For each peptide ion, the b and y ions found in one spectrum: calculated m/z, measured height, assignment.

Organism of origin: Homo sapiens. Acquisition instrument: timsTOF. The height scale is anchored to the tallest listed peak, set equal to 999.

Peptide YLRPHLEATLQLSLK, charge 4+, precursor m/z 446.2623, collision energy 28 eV
334.187	137	b5^2+
347.229	554	y3
433.256	633	b3
455.251	999	b7^2+
460.313	654	y4
490.769	683	b8^2+
541.293	920	b9^2+
667.367	661	b5
780.452	338	b6
1081.579	402	b9

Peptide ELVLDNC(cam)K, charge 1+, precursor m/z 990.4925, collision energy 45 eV
307.143	744	y2
421.186	531	y3
536.213	935	y4
649.297	999	y5
748.366	701	y6
844.387	712	b7
861.450	691	y7

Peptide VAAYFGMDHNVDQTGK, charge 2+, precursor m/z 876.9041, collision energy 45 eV
433.241	561	y4
548.267	999	y5
898.438	421	y8
1106.472	380	b10
1201.527	512	y11
1348.595	314	y12

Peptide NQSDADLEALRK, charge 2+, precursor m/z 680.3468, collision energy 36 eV
330.141	767	b3
487.335	999	y4
729.462	719	y6
844.489	536	y7
915.526	573	y8
1030.553	402	y9
1117.585	548	y10

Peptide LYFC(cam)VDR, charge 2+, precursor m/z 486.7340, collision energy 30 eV
290.146	310	y2
389.214	288	y3
549.245	281	y4
584.254	168	b4
696.313	999	y5
859.377	364	y6

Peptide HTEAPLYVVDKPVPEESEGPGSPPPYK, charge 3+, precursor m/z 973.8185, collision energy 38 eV
239.114	250	b2
368.156	500	b3
421.724	741	y8^2+
439.194	145	b4
601.334	427	y5
725.390	999	b13^2+
911.462	435	b8
1115.537	72	y11
1160.061	580	b22^2+